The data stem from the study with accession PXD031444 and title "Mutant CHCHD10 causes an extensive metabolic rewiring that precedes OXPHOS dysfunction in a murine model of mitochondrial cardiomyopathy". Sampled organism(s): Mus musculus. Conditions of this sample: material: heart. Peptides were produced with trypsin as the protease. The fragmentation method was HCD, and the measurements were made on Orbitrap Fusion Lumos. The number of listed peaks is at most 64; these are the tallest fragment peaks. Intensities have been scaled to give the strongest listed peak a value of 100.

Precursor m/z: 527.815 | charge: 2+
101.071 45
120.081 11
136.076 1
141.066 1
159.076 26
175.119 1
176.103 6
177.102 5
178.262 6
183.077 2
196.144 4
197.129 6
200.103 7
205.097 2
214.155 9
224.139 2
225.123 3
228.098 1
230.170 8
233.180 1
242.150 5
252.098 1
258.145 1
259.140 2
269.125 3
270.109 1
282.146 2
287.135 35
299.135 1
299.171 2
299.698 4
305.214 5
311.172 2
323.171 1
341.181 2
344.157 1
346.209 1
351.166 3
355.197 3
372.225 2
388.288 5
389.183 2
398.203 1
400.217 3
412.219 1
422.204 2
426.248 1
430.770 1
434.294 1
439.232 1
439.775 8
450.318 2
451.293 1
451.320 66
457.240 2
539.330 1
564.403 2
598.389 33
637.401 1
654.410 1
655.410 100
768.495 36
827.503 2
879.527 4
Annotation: {"451.320": "y1", "598.389": "y2", "655.410": "y3", "768.495": "y4", "159.076": "b2", "287.135": "b3", "400.217": "b4", "457.240": "b5", "434.294": "y1-NH3", "637.401": "y3-H2O", "879.527": "y5-NH3", "141.066": "b2-H2O", "269.125": "b3-H2O", "270.109": "b3-NH3", "439.232": "b5-H2O", "259.140": "a3", "372.225": "a4", "177.102": "int. GF-CO", "200.103": "int. AQ", "205.097": "int. GF", "214.155": "int. QL-CO", "242.150": "int. QL", "299.171": "int. QLG", "101.071": "Imm-Q", "120.081": "Imm-F", "305.214": "whole tag"}
Top candidate: SAQLGFK(+304.21)
Certainty: 98%
Modifications: a TMTpro tag on K7; Theoretical neutral mass: 1053.6143 Da; Bond coverage: 5 of 6; Protein match: Dihydrolipoyl dehydrogenase, mitochondrial (Dld, O08749); Precursor neutral mass: 1053.615 Da